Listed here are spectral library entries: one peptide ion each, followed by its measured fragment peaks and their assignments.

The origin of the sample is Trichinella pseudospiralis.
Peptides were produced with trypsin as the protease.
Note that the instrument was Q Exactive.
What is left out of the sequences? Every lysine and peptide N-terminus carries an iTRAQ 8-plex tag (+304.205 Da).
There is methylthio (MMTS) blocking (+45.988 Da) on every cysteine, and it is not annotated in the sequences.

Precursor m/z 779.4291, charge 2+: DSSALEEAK
{139.086, 12} {141.093, 36} {143.100, 28} {145.099, 23} {145.110, 16} {147.109, 37}
{159.103, 16} {161.110, 11} {162.094, 12} {163.097, 18} {163.110, 20} {188.109, 13}
{190.123, 16} {199.106, 21} {201.182, 100} {203.120, 31} {203.182, 72} {205.190, 19}
{219.192, 61} {221.193, 38} {223.200, 9} {305.208, 26}(whole tag) {404.275, 17} {420.233, 67}(b1)
{451.312, 41}(y1) {461.299, 8} {507.262, 10}(b2) {522.348, 18}(y2) {538.343, 12} {576.289, 10}(b3-18)
{594.298, 11}(b3) {635.419, 11} {665.332, 33}(b4) {907.457, 25}(b6) {1036.492, 21}(b7) {1107.542, 14}(b8)
{1138.620, 17}(y8) {1253.641, 41} {1254.628, 21} {1411.730, 9}
Assignment confidence: confident, 99%